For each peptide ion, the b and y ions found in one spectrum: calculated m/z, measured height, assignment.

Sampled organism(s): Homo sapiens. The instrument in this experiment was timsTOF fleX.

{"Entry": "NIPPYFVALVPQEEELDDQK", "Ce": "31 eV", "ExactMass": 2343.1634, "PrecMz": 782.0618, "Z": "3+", "peaks": [[390.198, 605, "y3"], [505.225, 568, "y4"], [567.251, 633, "y9²⁺"], [615.778, 999, "y10²⁺"], [665.312, 541, "y11²⁺"], [757.373, 797, "y13²⁺"], [876.395, 660, "y7"], [902.477, 742, "b8"], [1005.437, 486, "y8"], [1010.499, 669, "y17²⁺"], [1015.561, 458, "b9"], [1059.026, 770, "y18²⁺"], [1114.630, 568, "b10"], [1133.496, 513, "y9"], [1230.548, 220, "y10"], [1329.617, 513, "y11"]]}

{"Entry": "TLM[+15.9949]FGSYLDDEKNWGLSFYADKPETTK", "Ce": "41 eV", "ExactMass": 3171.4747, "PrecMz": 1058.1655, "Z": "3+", "peaks": [[478.251, 371, "y4"], [509.243, 999, "b4"], [575.304, 726, "y5"], [703.398, 363, "y6"], [821.909, 949, "y14²⁺"], [889.463, 215, "y8"], [943.935, 834, "b16²⁺"], [1052.526, 231, "y9"], [1065.013, 264, "y18²⁺"], [1122.526, 570, "y19²⁺"], [1286.626, 685, "y11"], [1332.627, 297, "y23²⁺"], [1479.679, 719, "y25²⁺"]]}

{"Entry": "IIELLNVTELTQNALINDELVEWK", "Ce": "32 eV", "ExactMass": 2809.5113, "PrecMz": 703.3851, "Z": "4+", "peaks": [[333.192, 526, "y2"], [356.218, 305, "b3"], [462.235, 999, "y3"], [469.302, 503, "b4"], [582.386, 442, "b5"], [674.387, 442, "y5"], [696.429, 694, "b6"], [786.407, 442, "y13²⁺"], [795.497, 519, "b7"], [803.430, 427, "y6"], [893.473, 519, "y15²⁺"], [918.457, 259, "y7"], [1032.500, 389, "y8"], [1145.584, 503, "y9"]]}

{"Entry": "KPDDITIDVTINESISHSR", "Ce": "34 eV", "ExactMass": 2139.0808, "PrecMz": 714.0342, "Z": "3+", "peaks": [[243.625, 695, "y4²⁺"], [343.683, 688, "y6²⁺"], [399.210, 414, "y3"], [449.729, 999, "b8²⁺"], [465.225, 475, "y8²⁺"], [486.242, 743, "y4"], [521.767, 725, "y9²⁺"], [549.787, 725, "b10²⁺"], [569.293, 305, "b5"], [572.291, 512, "y10²⁺"], [599.326, 268, "y5"], [621.826, 61, "y11²⁺"], [663.351, 475, "b12²⁺"], [670.341, 816, "b6"], [686.358, 676, "y6"], [727.872, 634, "b13²⁺"], [783.425, 962, "b7"], [786.405, 530, "y14²⁺"], [815.401, 366, "y7"], [898.452, 451, "b8"], [900.460, 244, "y16²⁺"], [929.444, 926, "y8"], [997.520, 323, "b9"], [1006.500, 749, "y18²⁺"], [1042.528, 695, "y9"], [1098.568, 573, "b10"], [1143.575, 524, "y10"], [1211.652, 73, "b11"], [1325.695, 171, "b12"], [1357.671, 219, "y12"]]}

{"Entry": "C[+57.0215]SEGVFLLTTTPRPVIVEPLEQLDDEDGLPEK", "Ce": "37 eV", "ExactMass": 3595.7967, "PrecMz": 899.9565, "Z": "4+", "peaks": [[373.208, 962, "y3"], [434.134, 441, "b4"], [533.202, 838, "b5"], [543.314, 433, "y5"], [629.794, 521, "y11²⁺"], [658.341, 551, "y6"], [680.271, 375, "b6"], [694.315, 485, "y12²⁺"], [780.398, 279, "b14²⁺"], [787.383, 485, "y7"], [793.355, 330, "b7"], [799.383, 632, "y14²⁺"], [886.474, 984, "b16²⁺"], [902.410, 470, "y8"], [906.439, 610, "b8"], [936.008, 911, "b17²⁺"], [1000.530, 676, "b18²⁺"], [1007.487, 999, "b9"], [1017.437, 830, "y9"], [1105.598, 448, "b20²⁺"], [1108.534, 441, "b10"], [1130.521, 588, "y10"], [1170.119, 338, "b21²⁺"], [1209.582, 448, "b11"], [1234.149, 162, "b22²⁺"], [1258.580, 198, "y11"], [1597.759, 176, "y14"]]}

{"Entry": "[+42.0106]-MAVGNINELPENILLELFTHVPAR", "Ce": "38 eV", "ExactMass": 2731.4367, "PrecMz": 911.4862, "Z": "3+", "peaks": [[343.209, 504, "y3"], [442.277, 803, "y4"], [515.228, 794, "b5"], [535.293, 383, "y9²⁺"], [628.312, 803, "b6"], [648.377, 541, "y11²⁺"], [680.384, 261, "y6"], [742.355, 598, "b7"], [826.462, 729, "y14²⁺"], [827.452, 943, "y7"], [871.398, 504, "b8"], [874.988, 953, "y15²⁺"], [931.530, 999, "y16²⁺"], [984.482, 495, "b9"], [996.052, 560, "y17²⁺"], [1053.073, 598, "y18²⁺"], [1109.615, 93, "y19²⁺"]]}

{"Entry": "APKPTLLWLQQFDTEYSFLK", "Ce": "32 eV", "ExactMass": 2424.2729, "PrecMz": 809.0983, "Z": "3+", "peaks": [[361.234, 685, "b7²⁺"], [407.265, 999, "y3"], [494.297, 462, "y4"], [495.293, 223, "b5"], [510.816, 776, "b9²⁺"], [574.845, 784, "b10²⁺"], [575.277, 867, "y9²⁺"], [608.377, 619, "b6"], [638.874, 586, "b11²⁺"], [639.306, 405, "y10²⁺"], [657.361, 182, "y5"], [703.335, 710, "y11²⁺"], [712.408, 272, "b12²⁺"], [721.461, 669, "b7"], [759.877, 834, "y12²⁺"], [769.922, 818, "b13²⁺"], [786.403, 388, "y6"], [852.917, 793, "y13²⁺"], [884.967, 289, "b15²⁺"], [907.540, 429, "b8"], [909.459, 702, "y14²⁺"], [966.499, 91, "b16²⁺"], [1002.478, 892, "y8"], [1020.624, 595, "b9"], [1140.091, 793, "b19²⁺"], [1148.683, 330, "b10"], [1149.546, 413, "y9"], [1177.625, 281, "y19²⁺"], [1277.605, 314, "y10"], [1405.663, 215, "y11"]]}

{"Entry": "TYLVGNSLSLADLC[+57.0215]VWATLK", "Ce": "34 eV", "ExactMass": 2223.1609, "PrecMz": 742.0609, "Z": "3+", "peaks": [[265.118, 460, "b2"], [359.218, 716, "y6²⁺"], [361.245, 843, "y3"], [378.202, 397, "b3"], [432.282, 369, "y4"], [477.271, 383, "b4"], [618.361, 574, "y5"], [645.350, 539, "y11²⁺"], [648.335, 340, "b6"], [717.429, 397, "y6"], [735.367, 623, "b7"], [788.924, 765, "y14²⁺"], [848.451, 716, "b8"], [877.460, 999, "y7"], [923.990, 652, "y17²⁺"], [935.483, 383, "b9"], [980.532, 609, "y18²⁺"], [990.544, 156, "y8"], [1105.571, 305, "y9"], [1176.608, 354, "y10"], [1234.631, 432, "b12"], [1347.715, 99, "b13"]]}

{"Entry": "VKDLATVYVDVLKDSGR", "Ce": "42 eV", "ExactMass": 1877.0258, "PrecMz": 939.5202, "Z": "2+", "peaks": [[319.172, 791, "y3"], [434.199, 999, "y4"], [456.282, 360, "b4"], [527.319, 663, "b5"], [562.294, 280, "y5"], [727.435, 424, "b7"], [889.474, 408, "y8"], [988.542, 480, "y9"], [989.567, 583, "b9"], [1104.594, 480, "b10"], [1151.605, 336, "y10"], [1250.674, 623, "y11"]]}

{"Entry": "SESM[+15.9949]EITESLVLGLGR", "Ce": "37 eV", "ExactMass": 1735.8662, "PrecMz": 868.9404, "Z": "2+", "peaks": [[345.224, 69, "y3"], [402.246, 682, "y4"], [515.330, 999, "y5"], [580.192, 661, "b5"], [614.398, 152, "y6"], [693.276, 538, "b6"], [727.482, 455, "y7"], [794.324, 241, "b7"], [814.515, 758, "y8"], [923.366, 420, "b8"], [943.557, 503, "y9"], [1044.605, 586, "y10"], [1123.482, 475, "b10"], [1157.689, 379, "y11"], [1222.551, 172, "b11"]]}

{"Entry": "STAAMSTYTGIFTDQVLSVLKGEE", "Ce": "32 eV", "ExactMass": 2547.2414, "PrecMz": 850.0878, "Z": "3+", "peaks": [[437.748, 446, "y8²⁺"], [462.202, 524, "b5"], [462.219, 404, "y4"], [549.234, 255, "b6"], [575.304, 999, "y5"], [650.281, 617, "b7"], [674.372, 460, "y6"], [732.883, 560, "y13²⁺"], [761.404, 262, "y7"], [813.345, 454, "b8"], [817.935, 595, "y15²⁺"], [874.488, 439, "y8"], [914.392, 368, "b9"], [949.991, 468, "y17²⁺"], [971.414, 347, "b10"], [973.556, 241, "y9"], [1000.515, 376, "y18²⁺"], [1044.031, 432, "y19²⁺"], [1084.498, 312, "b11"], [1101.615, 99, "y10"], [1201.101, 574, "b23²⁺"], [1332.614, 163, "b13"], [1674.768, 191, "b16"]]}